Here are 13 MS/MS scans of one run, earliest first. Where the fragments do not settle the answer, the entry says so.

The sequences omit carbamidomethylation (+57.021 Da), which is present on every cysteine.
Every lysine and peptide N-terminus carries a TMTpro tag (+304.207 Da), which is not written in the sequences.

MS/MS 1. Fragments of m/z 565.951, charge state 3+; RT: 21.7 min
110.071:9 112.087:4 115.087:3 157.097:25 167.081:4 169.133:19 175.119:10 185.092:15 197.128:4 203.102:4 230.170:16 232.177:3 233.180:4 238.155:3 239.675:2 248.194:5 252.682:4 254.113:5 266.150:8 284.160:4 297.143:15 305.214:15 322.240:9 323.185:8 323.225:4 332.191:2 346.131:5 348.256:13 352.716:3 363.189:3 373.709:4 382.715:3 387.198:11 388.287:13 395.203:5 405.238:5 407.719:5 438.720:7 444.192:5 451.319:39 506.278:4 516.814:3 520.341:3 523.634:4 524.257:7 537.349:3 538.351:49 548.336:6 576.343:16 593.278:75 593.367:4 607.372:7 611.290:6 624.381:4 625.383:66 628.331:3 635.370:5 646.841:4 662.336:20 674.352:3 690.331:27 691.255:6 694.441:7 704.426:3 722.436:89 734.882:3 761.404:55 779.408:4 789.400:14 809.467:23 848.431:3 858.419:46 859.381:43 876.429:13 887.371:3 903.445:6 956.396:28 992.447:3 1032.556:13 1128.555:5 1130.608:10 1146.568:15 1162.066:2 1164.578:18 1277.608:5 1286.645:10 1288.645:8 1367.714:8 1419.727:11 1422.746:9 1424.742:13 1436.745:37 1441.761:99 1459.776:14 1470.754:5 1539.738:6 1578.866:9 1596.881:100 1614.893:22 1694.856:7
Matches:
- ATT(+79.97)DNSPSSK | 0.50
- AT(+79.97)TDNSPSSK | 0.45
Species: Rattus norvegicus
Measured neutral mass: 1694.831 Da
Labelled peaks for the leading candidate: y1 451.319, y2 538.351, y3 625.383, y4 722.436, y5 809.467, y5++ 405.238, y2-H2O 520.341, y3-H2O 607.372, y4-H2O 704.426, y4-H2O++ 352.716, b5-H3PO4 789.400, b6-H3PO4 876.429, b6-H2O 956.396, a1 348.256, intact tag 305.214

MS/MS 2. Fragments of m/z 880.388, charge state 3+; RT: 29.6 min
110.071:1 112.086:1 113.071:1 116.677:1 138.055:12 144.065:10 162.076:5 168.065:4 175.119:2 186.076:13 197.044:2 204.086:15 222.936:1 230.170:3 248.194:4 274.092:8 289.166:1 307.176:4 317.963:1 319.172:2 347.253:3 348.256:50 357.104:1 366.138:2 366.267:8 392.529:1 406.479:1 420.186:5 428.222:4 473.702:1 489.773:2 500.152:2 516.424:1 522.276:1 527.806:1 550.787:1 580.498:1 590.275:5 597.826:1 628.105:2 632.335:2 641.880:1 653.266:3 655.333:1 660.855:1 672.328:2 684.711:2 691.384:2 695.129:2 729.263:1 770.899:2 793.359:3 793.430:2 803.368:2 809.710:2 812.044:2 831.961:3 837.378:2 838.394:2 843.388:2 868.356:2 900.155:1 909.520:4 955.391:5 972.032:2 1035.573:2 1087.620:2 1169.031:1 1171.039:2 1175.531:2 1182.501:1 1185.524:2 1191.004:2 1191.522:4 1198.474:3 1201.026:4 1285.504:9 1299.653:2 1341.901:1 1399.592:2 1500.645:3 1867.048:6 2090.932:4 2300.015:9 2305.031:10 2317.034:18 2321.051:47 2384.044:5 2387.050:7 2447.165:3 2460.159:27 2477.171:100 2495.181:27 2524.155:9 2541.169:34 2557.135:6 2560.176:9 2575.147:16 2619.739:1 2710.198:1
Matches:
- M(+15.99)LHRDS(+79.97)TISNESSQSCSSGR | 0.60
- M(+15.99)LHRDST(+79.97)ISNESSQSCSSGR | 0.30
Measured neutral mass: 2638.142 Da
Labelled peaks for the leading candidate: y1 175.119, y3 319.172, y6 653.266, y8 868.356, y9 955.391, y11 1198.474, y12 1285.504, b5-CH4SO 909.520, H immonium 110.071, R-NH3 immonium 112.086

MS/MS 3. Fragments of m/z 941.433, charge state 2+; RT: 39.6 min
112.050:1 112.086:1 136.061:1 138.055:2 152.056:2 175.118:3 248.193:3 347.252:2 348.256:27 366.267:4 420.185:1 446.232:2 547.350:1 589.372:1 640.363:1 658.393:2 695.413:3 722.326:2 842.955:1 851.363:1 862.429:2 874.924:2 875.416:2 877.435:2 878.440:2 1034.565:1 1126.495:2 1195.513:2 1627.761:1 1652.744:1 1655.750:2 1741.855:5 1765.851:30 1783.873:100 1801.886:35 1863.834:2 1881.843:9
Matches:
- QRS(+79.97)FQESMGQGSR | 0.90
Species: Rattus norvegicus
Measured neutral mass: 1880.851 Da
Order taken from the database: Q1-R2, F4-Q5, S7-S12
Labelled peaks: y1 175.118, y7 722.326, y8 851.363, y10 1126.495, b2 589.372, y11-H3PO4 1195.513, b3-H3PO4 658.393, precursor 1881.843, R-NH3 immonium 112.086

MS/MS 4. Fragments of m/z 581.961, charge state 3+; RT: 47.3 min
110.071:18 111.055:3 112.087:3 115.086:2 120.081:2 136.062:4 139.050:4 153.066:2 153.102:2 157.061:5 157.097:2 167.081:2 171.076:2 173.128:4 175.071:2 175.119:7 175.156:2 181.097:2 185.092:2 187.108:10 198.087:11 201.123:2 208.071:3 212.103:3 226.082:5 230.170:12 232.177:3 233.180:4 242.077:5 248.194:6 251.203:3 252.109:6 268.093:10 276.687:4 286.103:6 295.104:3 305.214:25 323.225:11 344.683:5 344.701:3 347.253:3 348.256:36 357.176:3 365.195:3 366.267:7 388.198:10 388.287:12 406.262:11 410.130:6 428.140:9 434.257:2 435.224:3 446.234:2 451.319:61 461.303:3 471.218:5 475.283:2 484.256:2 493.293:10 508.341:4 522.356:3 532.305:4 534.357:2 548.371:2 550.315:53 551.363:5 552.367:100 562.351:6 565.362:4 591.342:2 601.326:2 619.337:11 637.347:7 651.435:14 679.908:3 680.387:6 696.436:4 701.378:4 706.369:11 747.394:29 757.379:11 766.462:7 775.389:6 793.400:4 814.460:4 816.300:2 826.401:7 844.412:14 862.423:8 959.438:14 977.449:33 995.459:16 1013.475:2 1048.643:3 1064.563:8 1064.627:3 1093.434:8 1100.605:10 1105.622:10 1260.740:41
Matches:
- TSGSS(+79.97)SSDVTK | 0.60
- TSGSSS(+79.97)SDVTK | 0.25
- TSGSSSS(+79.97)DVTK | 0.10
Species: Rattus norvegicus
Measured neutral mass: 1742.861 Da
Labelled peaks for the leading candidate: y1 451.319, y2 552.367, y2++ 276.687, y3 651.435, y4 766.462, b1 406.262, b2 493.293, b3 550.315, b4 637.347, b8 1093.434, y2-H2O 534.357, b2-H2O 475.283, b3-H2O 532.305, b4-H2O 619.337, b5-H3PO4 706.369, b6-H3PO4 793.400, b8-H3PO4 995.459, intact tag 305.214

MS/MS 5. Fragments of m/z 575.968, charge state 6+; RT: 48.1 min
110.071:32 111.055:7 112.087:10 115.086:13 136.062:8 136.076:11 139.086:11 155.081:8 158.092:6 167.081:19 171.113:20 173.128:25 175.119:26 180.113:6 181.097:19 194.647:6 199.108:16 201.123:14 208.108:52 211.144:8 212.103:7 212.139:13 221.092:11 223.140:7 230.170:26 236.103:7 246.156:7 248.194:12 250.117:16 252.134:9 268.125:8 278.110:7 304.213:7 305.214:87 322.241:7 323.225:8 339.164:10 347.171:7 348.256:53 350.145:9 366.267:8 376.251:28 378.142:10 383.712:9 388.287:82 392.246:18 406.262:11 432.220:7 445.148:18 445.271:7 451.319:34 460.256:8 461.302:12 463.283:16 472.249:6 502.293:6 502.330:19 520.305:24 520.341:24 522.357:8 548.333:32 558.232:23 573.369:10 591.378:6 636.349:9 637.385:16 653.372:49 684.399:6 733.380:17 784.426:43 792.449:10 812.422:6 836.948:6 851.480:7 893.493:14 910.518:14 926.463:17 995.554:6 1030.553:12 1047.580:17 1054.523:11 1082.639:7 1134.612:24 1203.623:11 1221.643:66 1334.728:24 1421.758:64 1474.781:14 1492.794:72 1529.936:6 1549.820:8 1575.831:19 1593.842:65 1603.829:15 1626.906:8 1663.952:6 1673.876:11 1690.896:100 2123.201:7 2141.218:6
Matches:
- ASGGSS(+79.97)PNQASKPTASLSSHTRPPVQGR | 0.60
- ASGGS(+79.97)SPNQASKPTASLSSHTRPPVQGR | 0.30
Species: Rattus norvegicus
Measured neutral mass: 3449.764 Da
Labelled peaks for the leading candidate: y1 175.119, y6 653.372, y8 910.518, y9 1047.580, y10 1134.612, y11 1221.643, y12 1334.728, y13 1421.758, y14 1492.794, y15 1593.842, y16 1690.896, y17 2123.201, b1 376.251, b2 463.283, b3 520.305, y1-NH3 158.092, y6-NH3 636.349, y7-NH3 792.449, y8-NH3 893.493, y9-NH3 1030.553, y11-H2O 1203.623, y14-H2O 1474.781, y15-H2O 1575.831, y16-NH3 1673.876, y16-H2O++ 836.948, b2-H2O 445.271, b3-H2O 502.293, b6-H3PO4 733.380, a1 348.256, internal-PT-CO 171.113, internal-SL-CO 173.128, internal-PT-H2O 181.097, internal-PT 199.108, internal-SL 201.123, internal-PN 212.103, internal-SK-H2O 502.330, internal-SK 520.341, internal-ASK-H2O 573.369, internal-ASK 591.378, H immonium 110.071, R-NH3 immonium 112.087, intact tag 305.214

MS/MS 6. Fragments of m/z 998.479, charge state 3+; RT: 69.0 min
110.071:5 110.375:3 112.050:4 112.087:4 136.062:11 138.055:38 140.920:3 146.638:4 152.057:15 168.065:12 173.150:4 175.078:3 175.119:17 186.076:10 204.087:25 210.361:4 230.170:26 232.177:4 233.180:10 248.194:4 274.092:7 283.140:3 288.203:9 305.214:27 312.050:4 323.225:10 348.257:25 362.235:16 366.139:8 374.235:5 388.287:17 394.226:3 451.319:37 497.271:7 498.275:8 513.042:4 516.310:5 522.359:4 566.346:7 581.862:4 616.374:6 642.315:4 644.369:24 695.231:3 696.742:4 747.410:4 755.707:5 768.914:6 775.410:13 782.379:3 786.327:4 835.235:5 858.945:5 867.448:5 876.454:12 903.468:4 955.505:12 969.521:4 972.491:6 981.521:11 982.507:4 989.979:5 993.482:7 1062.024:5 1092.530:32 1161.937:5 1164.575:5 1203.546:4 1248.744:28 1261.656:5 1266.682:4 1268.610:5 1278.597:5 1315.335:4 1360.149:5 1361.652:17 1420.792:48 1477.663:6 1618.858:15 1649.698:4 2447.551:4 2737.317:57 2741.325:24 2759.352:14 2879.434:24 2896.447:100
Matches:
- GPGQMTTNADT(+79.97)DGDSYKDK | 0.80
- GPGQMTT(+79.97)NADTDGDSYKDK | 0.10
Species: Rattus norvegicus
Measured neutral mass: 2992.415 Da
Labelled peaks for the leading candidate: y1 451.319, y2 566.346, y5 1248.744, y7 1420.792, b1 362.235, b3 516.310, b4 644.369, b5 775.410, b6 876.454, y9-H3PO4 1618.858, y10-H3PO4++ 867.448, a4 616.374, a5 747.410, internal-PGQ 283.140, intact tag 305.214

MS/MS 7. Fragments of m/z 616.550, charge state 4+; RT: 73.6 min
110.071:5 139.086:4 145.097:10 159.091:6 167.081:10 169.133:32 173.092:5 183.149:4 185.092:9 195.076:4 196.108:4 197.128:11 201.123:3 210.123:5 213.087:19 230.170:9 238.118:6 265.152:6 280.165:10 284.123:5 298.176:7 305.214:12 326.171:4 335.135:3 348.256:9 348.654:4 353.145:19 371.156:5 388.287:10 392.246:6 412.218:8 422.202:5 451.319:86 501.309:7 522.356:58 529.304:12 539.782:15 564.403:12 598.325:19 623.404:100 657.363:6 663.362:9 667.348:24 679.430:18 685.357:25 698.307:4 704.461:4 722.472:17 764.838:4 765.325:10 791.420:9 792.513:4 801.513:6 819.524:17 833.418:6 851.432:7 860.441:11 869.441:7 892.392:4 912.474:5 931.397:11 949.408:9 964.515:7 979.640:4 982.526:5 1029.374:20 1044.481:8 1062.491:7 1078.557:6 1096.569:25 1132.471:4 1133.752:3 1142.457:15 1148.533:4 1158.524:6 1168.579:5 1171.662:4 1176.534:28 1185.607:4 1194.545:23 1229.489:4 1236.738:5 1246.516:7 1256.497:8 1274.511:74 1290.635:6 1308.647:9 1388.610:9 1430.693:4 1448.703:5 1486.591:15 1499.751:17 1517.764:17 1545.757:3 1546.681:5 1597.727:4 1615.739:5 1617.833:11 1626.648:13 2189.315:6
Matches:
- SHS(+79.97)SPSLNPDAS(+79.97)PVTAK | 0.65
- SHSS(+79.97)PSLNPDAS(+79.97)PVTAK | 0.30
Species: Rattus norvegicus
Measured neutral mass: 2462.171 Da
Labelled peaks for the leading candidate: y1 451.319, y2 522.356, y3 623.404, y4 722.472, y5 819.524, b1 392.246, b2 529.304, b3++ 348.654, b8 1194.545, y4-H2O 704.461, y5-H2O 801.513, y9-H3PO4 1171.662, b3-H3PO4 598.325, b4-H3PO4 685.357, b4-H2O 765.325, b6-H3PO4 869.441, b6-H2O 949.408, b7-H3PO4 982.526, b7-H2O 1062.491, b8-H3PO4 1096.569, b8-H2O 1176.534, b10-H3PO4 1308.647, b10-H2O 1388.610, b12-H3PO4 1546.681, b12-H2O 1626.648, a2 501.309, internal-TA-CO 145.097, internal-SP-H2O 167.081, internal-PV-CO 169.133, internal-TA 173.092, internal-SP 185.092, internal-PV 197.128, internal-SL 201.123, internal-PD 213.087, internal-PSL-H2O 280.165, internal-PDA 284.123, internal-PSL 298.176, internal-PSLN 412.218, H immonium 110.071, intact tag 305.214

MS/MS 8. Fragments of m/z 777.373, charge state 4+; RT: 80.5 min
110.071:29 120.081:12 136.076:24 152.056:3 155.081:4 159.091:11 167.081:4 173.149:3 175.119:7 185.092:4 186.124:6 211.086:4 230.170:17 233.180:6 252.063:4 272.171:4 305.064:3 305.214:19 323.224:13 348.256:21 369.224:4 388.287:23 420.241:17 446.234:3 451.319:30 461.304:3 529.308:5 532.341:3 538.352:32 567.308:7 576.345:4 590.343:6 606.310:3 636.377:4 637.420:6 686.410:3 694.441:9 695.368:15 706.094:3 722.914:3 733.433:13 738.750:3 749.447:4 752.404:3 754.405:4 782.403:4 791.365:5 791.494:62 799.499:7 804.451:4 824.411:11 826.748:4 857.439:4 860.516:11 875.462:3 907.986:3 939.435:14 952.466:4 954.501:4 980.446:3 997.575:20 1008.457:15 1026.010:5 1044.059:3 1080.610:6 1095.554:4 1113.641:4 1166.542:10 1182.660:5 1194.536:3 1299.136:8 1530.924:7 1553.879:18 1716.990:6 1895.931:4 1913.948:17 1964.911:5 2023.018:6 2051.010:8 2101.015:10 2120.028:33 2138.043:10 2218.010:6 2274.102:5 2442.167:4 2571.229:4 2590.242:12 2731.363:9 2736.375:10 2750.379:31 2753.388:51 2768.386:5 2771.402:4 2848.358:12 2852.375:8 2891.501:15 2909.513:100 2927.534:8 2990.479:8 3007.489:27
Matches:
- DFQEDS(+79.97)WGETKHS(+79.97)PGVSK | 0.99
Measured neutral mass: 3105.463 Da
Order taken from the database: S6-W7, G8-K11, H12-S13
Labelled peaks: y1 451.319, y2 538.352, y3 637.420, y4 694.441, y5 791.494, y7 1095.554, y11++ 907.986, b1 420.241, b2 567.308, b3 695.368, b4 824.411, b5 939.435, y6-H3PO4 860.516, y7-H3PO4 997.575, y9-H3PO4 1530.924, y11-H3PO4 1716.990, b6-H3PO4 1008.457, b7-H3PO4 1194.536, b11-H3PO4 1913.948, b12-H3PO4 2051.010, b12-H3PO4++ 1026.010, b13-H3PO4 2218.010, H immonium 110.071, F immonium 120.081, W immonium 159.091, intact tag 305.214

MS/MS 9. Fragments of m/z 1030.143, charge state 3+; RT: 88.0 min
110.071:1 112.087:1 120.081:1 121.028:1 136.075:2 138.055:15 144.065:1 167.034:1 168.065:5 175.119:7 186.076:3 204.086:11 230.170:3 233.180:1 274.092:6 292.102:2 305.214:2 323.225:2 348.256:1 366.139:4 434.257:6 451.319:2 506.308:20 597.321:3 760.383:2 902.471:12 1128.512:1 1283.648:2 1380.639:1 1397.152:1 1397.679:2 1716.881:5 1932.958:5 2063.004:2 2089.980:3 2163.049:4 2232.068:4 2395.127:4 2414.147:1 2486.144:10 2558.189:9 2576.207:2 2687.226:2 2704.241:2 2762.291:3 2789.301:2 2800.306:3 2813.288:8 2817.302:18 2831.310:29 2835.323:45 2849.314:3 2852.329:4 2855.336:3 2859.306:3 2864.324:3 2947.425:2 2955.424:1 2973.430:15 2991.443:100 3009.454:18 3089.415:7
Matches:
- EYYS(+79.97)TESESLTNGGQRPPSDAFLR | 0.40
- EYYSTES(+79.97)ESLTNGGQRPPSDAFLR | 0.20
- EYYST(+79.97)ESESLTNGGQRPPSDAFLR | 0.15
- EYYSTESES(+79.97)LTNGGQRPPSDAFLR | 0.10
Species: Rattus norvegicus
Measured neutral mass: 3087.407 Da
Labelled peaks for the leading candidate: y1 175.119, y4 506.308, y8 902.471, b1 434.257, b2 597.321, b3 760.383, y12-NH3 1283.648, y13-NH3 1397.679, R-NH3 immonium 112.087, F immonium 120.081, Y immonium 136.075, intact tag 305.214

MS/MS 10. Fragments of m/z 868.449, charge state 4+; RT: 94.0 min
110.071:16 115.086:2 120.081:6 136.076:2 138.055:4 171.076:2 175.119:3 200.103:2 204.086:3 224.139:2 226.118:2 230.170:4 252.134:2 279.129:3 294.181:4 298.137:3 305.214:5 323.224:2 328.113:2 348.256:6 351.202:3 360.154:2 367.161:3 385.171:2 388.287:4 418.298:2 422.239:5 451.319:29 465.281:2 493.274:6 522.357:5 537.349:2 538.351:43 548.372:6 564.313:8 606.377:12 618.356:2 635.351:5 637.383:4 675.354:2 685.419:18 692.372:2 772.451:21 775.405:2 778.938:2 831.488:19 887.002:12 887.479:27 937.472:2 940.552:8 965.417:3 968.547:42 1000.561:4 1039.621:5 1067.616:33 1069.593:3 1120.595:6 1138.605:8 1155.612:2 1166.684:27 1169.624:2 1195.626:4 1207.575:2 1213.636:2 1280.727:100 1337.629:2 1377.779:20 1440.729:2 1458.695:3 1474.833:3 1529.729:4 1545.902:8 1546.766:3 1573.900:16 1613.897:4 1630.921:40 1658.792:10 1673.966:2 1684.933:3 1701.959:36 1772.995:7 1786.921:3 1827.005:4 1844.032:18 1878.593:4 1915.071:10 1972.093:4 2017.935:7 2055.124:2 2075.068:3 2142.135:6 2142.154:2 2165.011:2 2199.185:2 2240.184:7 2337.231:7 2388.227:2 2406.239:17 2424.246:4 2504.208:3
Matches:
- TSLPQHVVNPPVGAAAAGTSGSS(+79.97)LDSFSK | 0.45
- TSLPQHVVNPPVGAAAAGTS(+79.97)GSSLDSFSK | 0.20
- TSLPQHVVNPPVGAAAAGTSGS(+79.97)SLDSFSK | 0.15
- TSLPQHVVNPPVGAAAAGT(+79.97)SGSSLDSFSK | 0.15
Species: Rattus norvegicus
Measured neutral mass: 3469.767 Da
Labelled peaks for the leading candidate: y1 451.319, y2 538.351, y3 685.419, y4 772.451, y5 887.479, y6 1000.561, b3 606.377, b5 831.488, b6 968.547, b7 1067.616, b8 1166.684, b9 1280.727, b10 1377.779, b11 1474.833, b12 1573.900, b13 1630.921, b14 1701.959, b15 1772.995, b15++ 887.002, b16 1844.032, b17 1915.071, b18 1972.093, y7-H3PO4 1069.593, y9-H3PO4 1213.636, b12-NH3++ 778.938, b13-NH3 1613.897, b14-NH3 1684.933, b16-NH3 1827.005, b19-H2O 2055.124, b20-H2O 2142.154, b21-H2O 2199.185, b27-NH3++ 1458.695, a6 940.552, a7 1039.621, a12 1545.902, a14 1673.966, internal-GAA 200.103, internal-PQ 226.118, internal-PPV 294.181, internal-PPVG 351.202, internal-PPVGA 422.239, internal-PPVGAA 493.274, internal-PQHVVN 675.354, H immonium 110.071, F immonium 120.081, intact tag 305.214

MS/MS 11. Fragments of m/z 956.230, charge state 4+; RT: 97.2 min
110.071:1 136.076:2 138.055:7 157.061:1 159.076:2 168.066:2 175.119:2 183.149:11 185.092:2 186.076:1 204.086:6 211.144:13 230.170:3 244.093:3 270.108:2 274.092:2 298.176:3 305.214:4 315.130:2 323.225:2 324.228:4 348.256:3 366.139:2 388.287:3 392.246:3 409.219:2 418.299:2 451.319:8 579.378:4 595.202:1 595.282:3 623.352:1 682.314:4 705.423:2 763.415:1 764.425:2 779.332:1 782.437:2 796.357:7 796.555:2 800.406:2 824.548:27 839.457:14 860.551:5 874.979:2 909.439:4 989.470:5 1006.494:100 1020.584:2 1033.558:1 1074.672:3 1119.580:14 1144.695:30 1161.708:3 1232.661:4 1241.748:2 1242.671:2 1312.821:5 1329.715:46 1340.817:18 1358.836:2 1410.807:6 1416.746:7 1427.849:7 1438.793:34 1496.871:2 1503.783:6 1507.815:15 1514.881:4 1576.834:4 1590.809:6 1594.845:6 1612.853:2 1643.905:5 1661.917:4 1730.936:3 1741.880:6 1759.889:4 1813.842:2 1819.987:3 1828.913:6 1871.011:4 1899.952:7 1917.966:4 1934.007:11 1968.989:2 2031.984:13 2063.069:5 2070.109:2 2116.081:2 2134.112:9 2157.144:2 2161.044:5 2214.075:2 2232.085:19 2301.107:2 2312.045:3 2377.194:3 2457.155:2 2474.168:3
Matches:
- SKPPGS(+79.97)PVSSM(+15.99)SADQASSSPLLPLNSGEFSR | 0.99
Species: Rattus norvegicus
Measured neutral mass: 3820.891 Da
Order taken from the database: P3-S6, P7-V8, S12-A13, D14-Q15, G27-E28, F29-S30
Labelled peaks: y1 175.119, y3 409.219, y5 595.282, y6 682.314, y7 796.357, y8 909.439, y9 1006.494, y10 1119.580, y11 1232.661, y12 1329.715, y13 1416.746, y14 1503.783, y15 1590.809, b1 392.246, b2 824.548, b6 1242.671, b8 1438.793, b9++ 763.415, b10 1612.853, b11 1759.889, b13 1917.966, b15 2161.044, b16 2232.085, y7-NH3 779.332, y9-NH3 989.470, b6-H3PO4 1144.695, b7-H3PO4 1241.748, b8-H3PO4 1340.817, b9-H3PO4 1427.849, b9-H2O 1507.815, b10-H3PO4 1514.881, b10-H2O 1594.845, b11-H3PO4 1661.917, b11-H2O 1741.880, b12-H2O 1828.913, b12-H3PO4++ 874.979, b13-H3PO4 1819.987, b13-H2O 1899.952, b14-CH4SO 1968.989, b15-H3PO4 2063.069, b16-H3PO4 2134.112, b16-H2O 2214.075, b17-H2O 2301.107, a2 796.555, a8 1410.807, internal-SA 159.076, internal-PL-CO 183.149, internal-SP 185.092, internal-PL 211.144, internal-DQ 244.093, internal-SPL 298.176, internal-ADQ 315.130, internal-PLL 324.228, intact tag 305.214

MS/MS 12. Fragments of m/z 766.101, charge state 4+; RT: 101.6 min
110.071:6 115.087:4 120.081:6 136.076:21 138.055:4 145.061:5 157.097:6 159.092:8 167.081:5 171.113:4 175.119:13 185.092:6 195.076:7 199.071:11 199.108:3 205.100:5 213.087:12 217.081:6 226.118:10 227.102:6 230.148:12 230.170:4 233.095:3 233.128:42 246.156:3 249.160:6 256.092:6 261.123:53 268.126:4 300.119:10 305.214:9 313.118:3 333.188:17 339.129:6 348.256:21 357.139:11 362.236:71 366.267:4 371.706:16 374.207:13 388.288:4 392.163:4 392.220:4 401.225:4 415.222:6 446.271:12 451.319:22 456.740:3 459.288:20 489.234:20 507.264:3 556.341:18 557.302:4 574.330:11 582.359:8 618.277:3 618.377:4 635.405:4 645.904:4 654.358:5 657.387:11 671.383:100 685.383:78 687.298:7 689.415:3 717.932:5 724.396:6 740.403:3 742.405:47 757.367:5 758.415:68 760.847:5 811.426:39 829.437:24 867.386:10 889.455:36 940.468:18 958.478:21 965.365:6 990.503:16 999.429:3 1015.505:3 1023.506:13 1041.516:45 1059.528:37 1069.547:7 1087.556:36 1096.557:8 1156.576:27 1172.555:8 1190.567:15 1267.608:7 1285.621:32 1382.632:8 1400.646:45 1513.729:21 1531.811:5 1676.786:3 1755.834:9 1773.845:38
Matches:
- GPPEGSETMPYIDES(+79.97)PTMSPQLSAR | 0.99
Species: Rattus norvegicus
Measured neutral mass: 3060.375 Da
Order taken from the database: P10-S15
Labelled peaks: y1 175.119, y2 246.156, y3 333.188, y4 446.271, y5 574.330, y6 671.383, y7 758.415, y8 889.455, y9 990.503, y10 1087.556, b1 362.236, b2 459.288, b3 556.341, b4 685.383, b5 742.405, b6 829.437, b7 958.478, b8 1059.528, b9 1190.567, y5-NH3 557.302, y6-NH3 654.358, y7-H2O 740.403, y10-H2O 1069.547, y11-H3PO4 1156.576, y12-H3PO4 1285.621, y13-H3PO4 1400.646, y14-H3PO4 1513.729, y14-H3PO4++ 757.367, y15-H3PO4 1676.786, y16-H3PO4 1773.845, b5-H2O 724.396, b6-H2O 811.426, b7-H2O 940.468, b8-H2O 1041.516, b9-H2O 1172.555, a4 657.387, internal-GS 145.061, internal-SP-CO 157.097, internal-SP-H2O 167.081, internal-PT-CO 171.113, internal-SP 185.092, internal-SE-H2O 199.071, internal-PT 199.108, internal-TM-CO 205.100, internal-SE 217.081, internal-PQ 226.118, internal-PE 227.102, internal-TM 233.095, internal-PY-CO 233.128, internal-PY 261.123, internal-PYI 374.207, internal-MPY 392.163, internal-PYID 489.234, internal-PYIDE 618.277, Y immonium 136.076, intact tag 305.214

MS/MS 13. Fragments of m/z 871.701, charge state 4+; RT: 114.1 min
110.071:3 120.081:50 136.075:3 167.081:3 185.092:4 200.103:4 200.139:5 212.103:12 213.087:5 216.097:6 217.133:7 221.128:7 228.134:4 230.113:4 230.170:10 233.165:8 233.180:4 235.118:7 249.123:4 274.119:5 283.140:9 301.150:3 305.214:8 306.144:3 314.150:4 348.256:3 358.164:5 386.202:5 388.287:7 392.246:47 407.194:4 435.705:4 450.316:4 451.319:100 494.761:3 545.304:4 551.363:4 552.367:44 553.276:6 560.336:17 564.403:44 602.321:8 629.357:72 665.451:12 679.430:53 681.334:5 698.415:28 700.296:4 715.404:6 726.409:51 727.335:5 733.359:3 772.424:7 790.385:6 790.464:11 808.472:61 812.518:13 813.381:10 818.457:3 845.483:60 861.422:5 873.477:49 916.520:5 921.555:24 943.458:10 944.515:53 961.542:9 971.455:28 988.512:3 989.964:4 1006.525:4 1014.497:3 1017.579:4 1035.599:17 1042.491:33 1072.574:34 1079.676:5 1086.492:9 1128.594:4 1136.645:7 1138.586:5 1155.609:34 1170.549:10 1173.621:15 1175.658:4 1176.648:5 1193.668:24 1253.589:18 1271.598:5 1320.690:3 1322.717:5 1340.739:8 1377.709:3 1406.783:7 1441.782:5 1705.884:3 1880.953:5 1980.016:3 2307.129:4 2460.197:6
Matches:
- GNS(+79.97)GLGFSIAGGIDNPHVPDDPGIFITK | 0.90
Species: Rattus norvegicus
Measured neutral mass: 3482.775 Da
Order taken from the database: G1-G4, G6-H17, P19-D21, P22-I24
Labelled peaks: y1 451.319, y2 552.367, y3 665.451, y4 812.518, y7 1079.676, y10 1406.783, b4 700.296, b5 813.381, b17++ 989.964, b3-H3PO4 545.304, b4-H3PO4 602.321, b5-H3PO4 715.404, b6-H3PO4 772.424, b8-H3PO4 1006.525, b8-H2O 1086.492, b10-NH3 1271.598, b17-H3PO4 1880.953, b18-H3PO4 1980.016, b21-H3PO4 2307.129, internal-GLG 228.134, H immonium 110.071, F immonium 120.081, intact tag 305.214

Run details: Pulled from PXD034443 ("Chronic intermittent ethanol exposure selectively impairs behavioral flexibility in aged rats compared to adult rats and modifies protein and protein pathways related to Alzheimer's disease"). Sample origin: Rattus norvegicus. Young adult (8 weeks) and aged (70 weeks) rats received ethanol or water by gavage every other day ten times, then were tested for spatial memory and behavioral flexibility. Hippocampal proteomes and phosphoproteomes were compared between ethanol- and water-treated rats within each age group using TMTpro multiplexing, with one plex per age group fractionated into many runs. The sample: material: hippocampus; time: aged (70 weeks old at start); extract: phosphopeptide enrichment; tmt mix: ethanol gavage and water gavage rats; fraction: 5. The protease here was trypsin. Source instrument: Q Exactive HF.